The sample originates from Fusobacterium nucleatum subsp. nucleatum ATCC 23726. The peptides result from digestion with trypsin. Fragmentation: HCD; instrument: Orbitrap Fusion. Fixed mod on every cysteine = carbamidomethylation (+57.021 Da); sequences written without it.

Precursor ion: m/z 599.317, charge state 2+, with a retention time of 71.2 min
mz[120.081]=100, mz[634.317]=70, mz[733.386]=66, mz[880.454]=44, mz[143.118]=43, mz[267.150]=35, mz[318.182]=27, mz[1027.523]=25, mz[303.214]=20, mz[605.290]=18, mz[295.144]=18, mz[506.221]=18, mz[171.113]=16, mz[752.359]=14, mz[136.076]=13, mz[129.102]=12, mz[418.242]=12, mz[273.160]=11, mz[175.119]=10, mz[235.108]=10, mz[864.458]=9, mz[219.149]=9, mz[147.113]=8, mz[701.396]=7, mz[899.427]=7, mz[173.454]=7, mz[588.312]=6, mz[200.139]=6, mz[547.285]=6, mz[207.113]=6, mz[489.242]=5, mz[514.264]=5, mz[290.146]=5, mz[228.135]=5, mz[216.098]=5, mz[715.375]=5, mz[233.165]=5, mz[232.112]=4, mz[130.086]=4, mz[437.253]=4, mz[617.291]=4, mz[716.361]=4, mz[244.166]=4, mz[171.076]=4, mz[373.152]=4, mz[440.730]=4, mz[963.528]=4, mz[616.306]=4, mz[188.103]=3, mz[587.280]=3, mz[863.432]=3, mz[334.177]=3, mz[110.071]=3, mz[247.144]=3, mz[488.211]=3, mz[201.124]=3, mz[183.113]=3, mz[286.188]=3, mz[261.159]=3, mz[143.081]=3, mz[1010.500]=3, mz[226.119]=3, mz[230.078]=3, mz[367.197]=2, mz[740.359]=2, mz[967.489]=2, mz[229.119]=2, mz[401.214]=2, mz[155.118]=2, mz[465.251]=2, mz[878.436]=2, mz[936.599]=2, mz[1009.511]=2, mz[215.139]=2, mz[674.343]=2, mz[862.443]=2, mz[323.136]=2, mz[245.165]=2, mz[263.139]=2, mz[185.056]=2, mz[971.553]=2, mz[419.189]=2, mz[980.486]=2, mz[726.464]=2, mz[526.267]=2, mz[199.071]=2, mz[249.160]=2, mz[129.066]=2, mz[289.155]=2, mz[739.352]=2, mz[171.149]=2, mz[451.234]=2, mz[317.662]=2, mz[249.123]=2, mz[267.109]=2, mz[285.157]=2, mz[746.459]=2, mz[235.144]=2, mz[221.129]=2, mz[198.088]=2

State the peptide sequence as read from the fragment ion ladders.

Precursor: m/z 599.317; charge: 2+; neutral mass: 1196.619 Da.

y ladder as read from the C-terminus, with water plus a proton (19.018) as the base:
y1 147.113: +128.095 = K
y2 303.214: +156.101 = R
y3 418.242: +115.028 = D
y4 547.285: +129.043 = E
y5 634.317: +87.032 = S
y6 733.386: +99.069 = V
y7 880.454: +147.068 = F
y8 1027.523: +147.069 = F
Whole peptide (MH+) minus the last y ion: 170.10 = a gap that could be A + V, or G + L/I

b ladder, read from the N-terminal end, beginning with a proton (1.007):
b2 171.113: +170.106 = a gap that could be A + V, or G + L/I
b3 318.182: +147.069 = F
b4 465.251: +147.069 = F

That gives <170.106>FFVSEDRK; these steps do not settle the rest.

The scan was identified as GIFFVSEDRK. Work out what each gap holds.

170.106 = GI (calculated 170.106)
Total: 1196.619 Da calculated, 1196.619 Da from the precursor.

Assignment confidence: 99%
Peak annotations:
- y1+ +K, 147.113
- y2+ +R, 303.214
- y3+ +D, 418.242
- y4+ +E, 547.285
- y5+ +S, 634.317
- y5++, 317.662
- y6+ +V, 733.386
- y6++, 367.197
- y7+ +F, 880.454
- y7++, 440.730
- y8+ +F, 1027.523
- y8++, 514.264
- b2+ +GI, 171.113
- b3+ +F, 318.182
- b4+ +F, 465.251
- b9++, 526.267
- y1-H2O+, 129.102
- y1-NH3+, 130.086
- y2-NH3+, 286.188
- y3-NH3+, 401.214
- y5-H2O+, 616.306
- y5-NH3+, 617.291
- y6-H2O+, 715.375
- y6-NH3+, 716.361
- y7-H2O+, 862.443
- y7-NH3+, 863.432
- y8-H2O+, 1009.511
- y8-NH3+, 1010.500
- a2+, 143.118
- a4+, 437.253
- FV-CO internal, 219.149
- IF-CO internal, 233.165
- FV internal, 247.144
- IF internal, 261.159
- FF-CO internal, 267.150
- FF internal, 295.144
- FVS internal, 334.177
- SEDR internal, 488.211
- imm(F), 120.081